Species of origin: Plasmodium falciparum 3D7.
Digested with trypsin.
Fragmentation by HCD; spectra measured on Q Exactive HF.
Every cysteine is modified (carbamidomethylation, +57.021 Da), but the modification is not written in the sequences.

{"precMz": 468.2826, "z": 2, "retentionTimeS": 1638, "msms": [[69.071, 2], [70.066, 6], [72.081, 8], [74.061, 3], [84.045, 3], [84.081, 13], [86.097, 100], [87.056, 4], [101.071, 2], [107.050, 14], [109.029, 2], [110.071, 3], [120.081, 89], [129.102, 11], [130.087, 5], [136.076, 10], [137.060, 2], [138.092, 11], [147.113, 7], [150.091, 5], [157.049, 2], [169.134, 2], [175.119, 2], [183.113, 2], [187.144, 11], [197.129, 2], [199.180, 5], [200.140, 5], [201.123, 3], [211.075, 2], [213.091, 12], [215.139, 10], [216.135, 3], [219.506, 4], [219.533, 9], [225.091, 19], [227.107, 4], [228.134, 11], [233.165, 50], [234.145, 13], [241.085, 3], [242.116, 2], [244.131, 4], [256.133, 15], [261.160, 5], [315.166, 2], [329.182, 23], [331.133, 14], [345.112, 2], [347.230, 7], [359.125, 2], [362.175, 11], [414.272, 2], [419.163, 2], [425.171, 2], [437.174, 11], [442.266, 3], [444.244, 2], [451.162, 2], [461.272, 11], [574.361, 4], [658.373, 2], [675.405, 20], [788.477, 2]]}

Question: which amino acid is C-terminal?
K = lysine.

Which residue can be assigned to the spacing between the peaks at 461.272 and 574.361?
Spacing 113.089 -> leucine or isoleucine (L/I), residue mass 113.084.

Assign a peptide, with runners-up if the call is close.
FITINLSK
Confidence: high

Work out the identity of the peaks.
imm(T) 74.061, imm(K-NH3) 84.081, imm(L/I) 86.097, imm(N) 87.056, imm(F) 120.081, y1-H2O 129.102, y1-NH3 130.087, y1 147.113, internal LS-H2O 183.113, internal IT-CO 187.144, internal IT-H2O 197.129, internal IN-CO 200.140, internal LS 201.123, internal IT 215.139, y2-H2O 216.135, internal IN 228.134, a2 233.165, y2 234.145, b2 261.160, internal NLS 315.166, internal TIN 329.182, y3 347.230, internal ITIN 442.266, y4-NH3 444.244, y4 461.272, y5 574.361, y6-NH3 658.373, y6 675.405

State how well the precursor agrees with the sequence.
We calculate m/z 468.2817, so the error is +2.0 ppm.